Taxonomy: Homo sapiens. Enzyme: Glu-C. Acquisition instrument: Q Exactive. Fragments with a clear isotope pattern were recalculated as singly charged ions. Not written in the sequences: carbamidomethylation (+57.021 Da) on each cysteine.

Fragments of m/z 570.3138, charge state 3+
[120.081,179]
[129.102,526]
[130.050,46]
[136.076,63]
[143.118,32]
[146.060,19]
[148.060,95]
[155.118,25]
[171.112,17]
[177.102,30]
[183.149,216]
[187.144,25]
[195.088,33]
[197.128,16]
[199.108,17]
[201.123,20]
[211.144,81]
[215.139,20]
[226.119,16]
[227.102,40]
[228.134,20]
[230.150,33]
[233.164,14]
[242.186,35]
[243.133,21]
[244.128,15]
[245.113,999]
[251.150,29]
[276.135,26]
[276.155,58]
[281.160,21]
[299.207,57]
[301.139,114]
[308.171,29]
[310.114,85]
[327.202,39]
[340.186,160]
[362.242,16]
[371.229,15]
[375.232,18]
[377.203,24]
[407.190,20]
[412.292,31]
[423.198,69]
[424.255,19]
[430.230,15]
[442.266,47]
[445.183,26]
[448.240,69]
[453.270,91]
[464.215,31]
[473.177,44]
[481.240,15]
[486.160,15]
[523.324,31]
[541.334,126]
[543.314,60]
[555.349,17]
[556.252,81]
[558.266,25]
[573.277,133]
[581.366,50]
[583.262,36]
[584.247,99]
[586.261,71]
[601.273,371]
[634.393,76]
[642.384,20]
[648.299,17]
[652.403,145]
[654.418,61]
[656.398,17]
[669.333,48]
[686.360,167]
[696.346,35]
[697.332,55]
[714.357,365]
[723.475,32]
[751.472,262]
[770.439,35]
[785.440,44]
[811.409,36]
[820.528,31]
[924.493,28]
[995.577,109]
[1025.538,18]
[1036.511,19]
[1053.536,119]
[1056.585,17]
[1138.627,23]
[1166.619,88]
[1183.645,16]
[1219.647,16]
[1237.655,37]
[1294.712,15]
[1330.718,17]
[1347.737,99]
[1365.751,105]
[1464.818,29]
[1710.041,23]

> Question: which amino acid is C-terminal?
E, that is, glutamate.

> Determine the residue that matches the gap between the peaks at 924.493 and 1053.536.
The residue matching the gap of 129.043 is glutamate (E), residue mass 129.043.

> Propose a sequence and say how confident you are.
KYDGHLPIEIKAVPE
Match confidence: 98%

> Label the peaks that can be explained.
y1-H2O at 130.050 | imm Y at 136.076 | AV-CO internal at 143.118 | y1 at 148.060 | AV internal at 171.112 | LP-CO internal at 183.149 | GH internal at 195.088 | VP internal at 197.128 | LP internal at 211.144 | IE-CO internal at 215.139 | y2-H2O at 227.102 | IK internal at 242.186 | IE internal at 243.133 | y2 at 245.113 | HL internal at 251.150 | KAV internal at 299.207 | b5 2+ at 301.139 | GHL internal at 308.171 | DGH internal at 310.114 | PIE internal at 340.186 | EIK internal at 371.229 | b3 at 407.190 | IKAV internal at 412.292 | DGHL internal at 423.198 | EIKA internal at 442.266 | LPIE internal at 453.270 | b4 at 464.215 | YDGH internal at 473.177 | y5 at 543.314 | a5 at 573.277 | PIEIK internal at 581.366 | b5-H2O at 583.262 | b5-NH3 at 584.247 | b5 at 601.273 | PIEIKA internal at 652.403 | y6 at 656.398 | a6 at 686.360 | b6-H2O at 696.346 | b6-NH3 at 697.332 | b6 at 714.357 | y7 at 785.440 | b7 at 811.409 | b8 at 924.493 | y9 at 995.577 | a9 at 1025.538 | b9-NH3 at 1036.511 | b9 at 1053.536 | a10 at 1138.627 | b10 at 1166.619 | b11 at 1294.712 | b12-H2O at 1347.737 | b12 at 1365.751 | b13 at 1464.818

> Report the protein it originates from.
Nicotinamide phosphoribosyltransferase (NAMPT, P43490), residues 107 to 121.

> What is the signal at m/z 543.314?
m/z 543.314 corresponds to y5, i.e. the last 5 residues (KAVPE), charge 1+.